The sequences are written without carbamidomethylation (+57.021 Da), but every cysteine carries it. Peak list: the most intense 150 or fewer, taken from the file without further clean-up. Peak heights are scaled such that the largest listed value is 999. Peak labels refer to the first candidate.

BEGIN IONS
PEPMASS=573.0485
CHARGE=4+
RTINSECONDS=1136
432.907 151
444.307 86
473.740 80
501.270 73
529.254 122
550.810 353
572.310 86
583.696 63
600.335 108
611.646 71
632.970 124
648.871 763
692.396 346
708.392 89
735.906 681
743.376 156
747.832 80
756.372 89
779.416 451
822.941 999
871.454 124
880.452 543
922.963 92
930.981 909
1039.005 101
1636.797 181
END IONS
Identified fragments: 444.31: y3, 550.81: y9^2, 600.34: y10^2, 648.87: y11^2, 692.40: y12^2, 735.91: y13^2, 779.42: y14^2, 822.94: y15^2, 880.45: y16^2, 930.98: y17^2, 1039.01: y19^2, 871.45: y16-18^2
Likeliest peptide: VISETDSSSSPVSTKPQDRLR 0.99
Chemical formula: C94H161N29O37
Monoisotopic mass: 2288.1608 Da
Observed mass: 2288.165 Da
Stretches of unproven order: V1-I2, S3-E4, S13-D18, R19-R21

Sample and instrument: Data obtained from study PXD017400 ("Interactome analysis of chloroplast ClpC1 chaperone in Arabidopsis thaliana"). Sample source (organism): Arabidopsis thaliana. Sample details: material: rosette leaf, StrepTactin affinity eluate. The proteins underwent trypsin digestion. Tandem mass spectra were obtained on Q Exactive.